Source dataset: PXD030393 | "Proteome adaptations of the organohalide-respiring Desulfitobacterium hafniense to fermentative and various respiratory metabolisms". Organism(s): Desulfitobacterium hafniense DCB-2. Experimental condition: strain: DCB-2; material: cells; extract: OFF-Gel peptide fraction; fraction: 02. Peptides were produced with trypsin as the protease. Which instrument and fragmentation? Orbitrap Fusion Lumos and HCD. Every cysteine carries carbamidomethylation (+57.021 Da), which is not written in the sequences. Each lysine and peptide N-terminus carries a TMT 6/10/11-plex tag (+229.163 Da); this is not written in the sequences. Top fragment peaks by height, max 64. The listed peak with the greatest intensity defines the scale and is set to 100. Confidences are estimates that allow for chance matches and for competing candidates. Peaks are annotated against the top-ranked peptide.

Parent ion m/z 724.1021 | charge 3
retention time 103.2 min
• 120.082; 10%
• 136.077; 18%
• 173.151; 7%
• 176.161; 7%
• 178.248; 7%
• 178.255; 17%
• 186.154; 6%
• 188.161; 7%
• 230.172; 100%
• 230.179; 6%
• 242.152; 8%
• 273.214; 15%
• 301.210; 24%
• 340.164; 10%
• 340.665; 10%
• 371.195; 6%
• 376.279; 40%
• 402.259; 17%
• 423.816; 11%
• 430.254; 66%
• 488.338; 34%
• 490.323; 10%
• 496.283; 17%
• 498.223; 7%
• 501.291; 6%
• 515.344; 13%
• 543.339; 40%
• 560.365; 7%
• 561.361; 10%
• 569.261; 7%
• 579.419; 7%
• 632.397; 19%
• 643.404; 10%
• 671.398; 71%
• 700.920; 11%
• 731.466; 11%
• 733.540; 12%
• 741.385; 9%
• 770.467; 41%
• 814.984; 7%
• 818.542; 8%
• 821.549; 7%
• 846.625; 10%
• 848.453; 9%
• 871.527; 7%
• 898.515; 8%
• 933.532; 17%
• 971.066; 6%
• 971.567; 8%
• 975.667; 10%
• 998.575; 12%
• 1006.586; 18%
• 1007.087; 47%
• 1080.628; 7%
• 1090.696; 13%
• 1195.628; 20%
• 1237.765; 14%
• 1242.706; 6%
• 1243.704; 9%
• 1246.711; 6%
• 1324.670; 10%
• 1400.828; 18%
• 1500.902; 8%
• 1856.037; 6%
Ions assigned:
376.279  y(1)
733.540  y(2)
846.625  y(3)
423.816  y(3)^2+
975.667  y(4)
488.338  y(4)^2+
1090.696  y(5)
1237.765  y(6)
1400.828  y(7)
700.920  y(7)^2+
301.210  b(1)
430.254  b(2)
543.339  b(3)
671.398  b(4)
770.467  b(5)
933.532  b(6)
1195.628  b(8)
1324.670  b(9)
273.214  a(1)
402.259  a(2)
515.344  a(3)
643.404  a(4)
242.152  internal-IQ
371.195  internal-EIQ
120.082  imm. F
136.077  imm. Y
230.172  tag ion
Peptide candidates:
1. AEIQVYFDELKK - 0.99
Mods: only the fixed ones
Explained intensity: 64%
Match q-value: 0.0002
Taxon: Desulfitobacterium hafniense
Observed mass: 2169.284 Da
Order not shown by the fragments: none